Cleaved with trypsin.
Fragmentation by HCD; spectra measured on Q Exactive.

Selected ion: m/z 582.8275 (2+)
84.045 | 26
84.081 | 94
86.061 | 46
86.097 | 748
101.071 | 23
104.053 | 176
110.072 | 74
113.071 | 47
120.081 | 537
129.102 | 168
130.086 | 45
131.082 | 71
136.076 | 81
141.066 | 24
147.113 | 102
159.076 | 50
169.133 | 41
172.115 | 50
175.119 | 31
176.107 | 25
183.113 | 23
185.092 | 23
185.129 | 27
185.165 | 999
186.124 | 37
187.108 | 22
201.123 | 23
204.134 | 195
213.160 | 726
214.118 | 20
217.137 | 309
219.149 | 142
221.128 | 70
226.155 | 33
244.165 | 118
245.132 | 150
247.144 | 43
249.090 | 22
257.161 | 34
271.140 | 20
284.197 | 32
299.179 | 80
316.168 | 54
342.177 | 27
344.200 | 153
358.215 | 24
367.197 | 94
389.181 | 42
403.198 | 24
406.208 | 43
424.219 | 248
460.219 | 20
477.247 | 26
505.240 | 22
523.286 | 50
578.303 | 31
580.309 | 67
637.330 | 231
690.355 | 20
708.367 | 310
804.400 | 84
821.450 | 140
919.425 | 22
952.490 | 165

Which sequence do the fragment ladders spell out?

Converting the precursor at m/z 582.8275 (2+) to neutral mass gives 1163.640 Da.

y ions in order from the C-terminus, measured from water plus a proton (19.018):
y1 147.113: +128.095 = K
y2 204.134: +57.021 = G
y3 367.197: +163.063 = Y
y4 424.219: +57.022 = G
y5 523.286: +99.067 = V
y6 580.309: +57.023 = G
y7 637.330: +57.021 = G
y8 708.367: +71.037 = A
y9 821.450: +113.083 = L/I
y10 952.490: +131.040 = M
Step from the last y ion to MH+: 212.16 = a gap, perhaps L/I + V

b series read N-terminus first; origin at a proton (1.007):
b2 213.160: +212.153 = a gap, perhaps L/I + V
b3 344.200: +131.040 = M

Sequence with mass gaps: [gap 212.153]MLAGGVGYGK. Leu and Ile weigh the same, so both are written L.

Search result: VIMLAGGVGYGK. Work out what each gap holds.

- VI: calculated 212.152, observed 212.153
The whole peptide comes to 1163.637 Da, against 1163.640 measured.

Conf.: very strong
Interpreted peaks: a2 (185.17) | imm(L/I) (86.10) | b2 (213.16) | y8 (708.37) | int(IM-CO) (217.14) | y4 (424.22) | y7 (637.33) | y2 (204.13) | imm(M) (104.05) | y1-H2O (129.10) | y10 (952.49) | b3 (344.20) | int(IM) (245.13) | y9 (821.45) | y1 (147.11) | y3 (367.20) | imm(K-NH3) (84.08) | imm(Y) (136.08) | y6 (580.31) | int(MLA) (316.17) | y5 (523.29) | y1-NH3 (130.09) | y4-H2O (406.21) | y2-H2O (186.12) | int(LA) (185.13) | int(IML) (358.22) | y2-NH3 (187.11) | int(GGV) (214.12) | int(GGVG) (271.14)